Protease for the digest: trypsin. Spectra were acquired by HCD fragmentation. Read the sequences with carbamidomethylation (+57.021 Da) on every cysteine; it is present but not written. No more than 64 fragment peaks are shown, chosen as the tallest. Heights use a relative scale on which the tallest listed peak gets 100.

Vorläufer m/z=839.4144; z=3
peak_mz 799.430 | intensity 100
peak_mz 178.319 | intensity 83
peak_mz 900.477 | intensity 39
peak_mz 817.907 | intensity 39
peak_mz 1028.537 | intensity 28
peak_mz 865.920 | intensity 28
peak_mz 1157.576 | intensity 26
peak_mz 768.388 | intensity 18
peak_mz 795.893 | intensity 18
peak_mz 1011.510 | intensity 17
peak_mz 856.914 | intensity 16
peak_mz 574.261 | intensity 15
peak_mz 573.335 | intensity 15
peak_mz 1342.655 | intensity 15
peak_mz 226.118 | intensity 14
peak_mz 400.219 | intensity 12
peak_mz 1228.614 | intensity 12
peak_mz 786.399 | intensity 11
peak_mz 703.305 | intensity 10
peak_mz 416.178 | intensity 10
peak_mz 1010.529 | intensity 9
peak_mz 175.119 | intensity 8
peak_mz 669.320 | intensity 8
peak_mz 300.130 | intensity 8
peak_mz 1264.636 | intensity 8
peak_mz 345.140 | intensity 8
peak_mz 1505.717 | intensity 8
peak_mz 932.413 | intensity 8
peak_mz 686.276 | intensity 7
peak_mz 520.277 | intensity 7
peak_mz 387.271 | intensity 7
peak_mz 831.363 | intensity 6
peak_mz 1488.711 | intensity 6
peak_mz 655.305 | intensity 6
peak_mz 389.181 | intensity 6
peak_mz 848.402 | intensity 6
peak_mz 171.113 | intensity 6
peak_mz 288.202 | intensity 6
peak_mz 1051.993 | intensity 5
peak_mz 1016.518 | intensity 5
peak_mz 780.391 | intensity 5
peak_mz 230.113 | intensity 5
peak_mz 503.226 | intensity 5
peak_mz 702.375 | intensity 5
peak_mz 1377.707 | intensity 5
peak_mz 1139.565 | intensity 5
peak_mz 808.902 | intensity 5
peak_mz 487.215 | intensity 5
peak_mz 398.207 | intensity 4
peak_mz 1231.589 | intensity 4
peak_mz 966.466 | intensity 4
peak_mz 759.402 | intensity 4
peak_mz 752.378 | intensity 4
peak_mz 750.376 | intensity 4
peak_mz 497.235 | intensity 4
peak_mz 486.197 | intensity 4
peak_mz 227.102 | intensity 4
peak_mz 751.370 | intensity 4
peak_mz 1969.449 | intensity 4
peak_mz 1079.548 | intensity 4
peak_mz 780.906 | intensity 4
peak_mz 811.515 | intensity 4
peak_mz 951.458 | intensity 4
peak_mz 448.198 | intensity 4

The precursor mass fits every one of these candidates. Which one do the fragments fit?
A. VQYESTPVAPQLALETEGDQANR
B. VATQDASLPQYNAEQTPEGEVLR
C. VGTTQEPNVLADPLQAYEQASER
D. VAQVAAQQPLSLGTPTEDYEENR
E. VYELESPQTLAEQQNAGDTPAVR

Candidate B.

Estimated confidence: near certain
Identified fragments:
ion	m/z
b2	171.11
y1	175.12
int. PQ	226.12
int. PE	227.10
int. TQ	230.11
y2	288.20
int. TQD	345.14
y3	387.27
int. PQY	389.18
b4	400.22
int. ATQD	416.18
b5-H2O	497.24
int. PQYN	503.23
y5	573.34
int. PQYNA	574.26
b7-H2O	655.31
y6	702.38
int. PQYNAE	703.31
b8-H2O	768.39
b8	786.40
y7	799.43
y15-H2O 2+	856.91
y15 2+	865.92
y8	900.48
y9-H2O	1010.53
b10	1011.51
y9	1028.54
y10-H2O	1139.57
y10	1157.58
y11	1228.61
y12	1342.66
y13	1505.72